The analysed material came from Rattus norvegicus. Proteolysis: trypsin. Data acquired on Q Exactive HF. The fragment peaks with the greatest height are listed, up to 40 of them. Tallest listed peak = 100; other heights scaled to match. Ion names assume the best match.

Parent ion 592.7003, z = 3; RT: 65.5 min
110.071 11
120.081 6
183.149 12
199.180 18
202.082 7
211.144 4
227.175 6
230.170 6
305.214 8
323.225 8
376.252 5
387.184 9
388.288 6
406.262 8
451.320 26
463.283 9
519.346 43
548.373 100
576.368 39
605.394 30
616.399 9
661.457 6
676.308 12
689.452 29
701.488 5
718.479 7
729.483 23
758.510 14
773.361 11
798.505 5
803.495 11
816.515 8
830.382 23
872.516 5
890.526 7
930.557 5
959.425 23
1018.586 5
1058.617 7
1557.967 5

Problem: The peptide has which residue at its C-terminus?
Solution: K, that is, lysine.

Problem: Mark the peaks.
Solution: {"451.320": "y1", "548.373": "y2", "661.457": "y3", "758.510": "y4", "376.252": "b1", "463.283": "b2", "576.368": "b3", "689.452": "b4", "803.495": "b5", "890.526": "b6", "1018.586": "b7", "872.516": "b6-H2O", "183.149": "int. PL-CO", "199.180": "int. LI-CO", "202.082": "int. NS", "211.144": "int. PL", "227.175": "int. LI", "305.214": "cleaved tag"}

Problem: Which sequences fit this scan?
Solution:
- [+304.2071]-ASLINSQPLPK[+304.2071]: 99%